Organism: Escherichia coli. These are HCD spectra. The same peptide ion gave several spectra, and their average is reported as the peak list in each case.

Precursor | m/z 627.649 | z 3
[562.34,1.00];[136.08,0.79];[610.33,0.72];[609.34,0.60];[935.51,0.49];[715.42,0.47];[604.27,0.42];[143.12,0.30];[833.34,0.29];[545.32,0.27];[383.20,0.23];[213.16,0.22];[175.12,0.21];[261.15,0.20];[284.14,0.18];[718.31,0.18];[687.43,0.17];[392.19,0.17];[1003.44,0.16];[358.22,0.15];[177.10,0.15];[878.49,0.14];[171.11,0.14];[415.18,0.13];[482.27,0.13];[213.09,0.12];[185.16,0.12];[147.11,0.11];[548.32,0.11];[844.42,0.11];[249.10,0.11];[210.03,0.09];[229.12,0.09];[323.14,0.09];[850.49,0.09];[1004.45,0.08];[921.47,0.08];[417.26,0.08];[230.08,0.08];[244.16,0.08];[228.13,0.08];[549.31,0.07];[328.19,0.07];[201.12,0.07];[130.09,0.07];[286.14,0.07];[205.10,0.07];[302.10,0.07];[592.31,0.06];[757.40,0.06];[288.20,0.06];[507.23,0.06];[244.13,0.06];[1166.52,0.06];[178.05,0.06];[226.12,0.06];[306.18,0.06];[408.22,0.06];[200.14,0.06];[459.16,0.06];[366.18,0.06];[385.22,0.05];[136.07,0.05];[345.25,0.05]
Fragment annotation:
- 130.09: y_1-NH3
- 136.08: Imm-Y
- 143.12: Imm-K(ac)
- 147.11: y_1
- 244.13: y_2-NH3
- 261.15: y_2
- 286.14: internal GID
- 358.22: b_5^2
- 392.19: y_3
- 417.26: b_3
- 507.23: y_4
- 545.32: b_4
- 604.27: y_5
- 687.43: a_5
- 715.42: b_5
- 718.31: y_6
- 833.34: y_7
- 850.49: a_6
- 878.49: b_6
- 935.51: b_7
- 1166.52: y_10
Proposed peptide: RLFQK[Acetyl]YGIDNPDMNK 99%
Molecular formula: C83H129N23O25S
Calculated monoisotopic mass: 1879.9251 Da
Stretches of unproven order: R1-F3